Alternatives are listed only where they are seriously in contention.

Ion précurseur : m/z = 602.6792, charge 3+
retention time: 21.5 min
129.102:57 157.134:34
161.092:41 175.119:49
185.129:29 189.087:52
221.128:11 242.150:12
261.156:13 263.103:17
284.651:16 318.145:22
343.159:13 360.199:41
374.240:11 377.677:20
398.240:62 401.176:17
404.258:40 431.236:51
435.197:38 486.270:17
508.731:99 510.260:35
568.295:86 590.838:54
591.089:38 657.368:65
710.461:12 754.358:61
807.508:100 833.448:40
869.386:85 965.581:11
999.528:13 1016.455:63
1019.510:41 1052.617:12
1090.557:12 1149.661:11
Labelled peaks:
* 398.24 = y4
* 710.46 = y7
* 807.51 = y8
* 404.26 = y8++
* 965.58 = y10
* 1052.62 = y11
* 1149.66 = y12
* 657.37 = b6
* 999.53 = b10
* 129.10 = y1-H2O
* 343.16 = int(PSSA)
Best candidate: RTSPSKPSSAPALKPGPK
ID confidence: 0.90
Mods: none; Formula: C79H136N24O24; Calculated monoisotopic mass: 1805.0159 Da; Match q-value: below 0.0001; Source protein: Microtubule-associated protein 4 (Map4, P27546); Precursor neutral mass: 1805.016 Da; Order not fixed by the main ion series: R1-K6, S9-A10, A12-K14, P15-K18
Another precursor seems to contribute: STFDADHAGQR [z=2] - y1 175.12, b2 189.09, y3 360.20, y4 431.24, y5 568.30, y7 754.36, y8 869.39, y9 1016.46

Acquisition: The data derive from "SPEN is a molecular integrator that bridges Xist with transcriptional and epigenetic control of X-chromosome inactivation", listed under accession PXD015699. Species sampled: Mus musculus. Recorded for this sample: material: nuclear extract; extract: GFP-trap immunoprecipitate. Enzyme: trypsin. Run on Q Exactive HF-X, fragmented with HCD.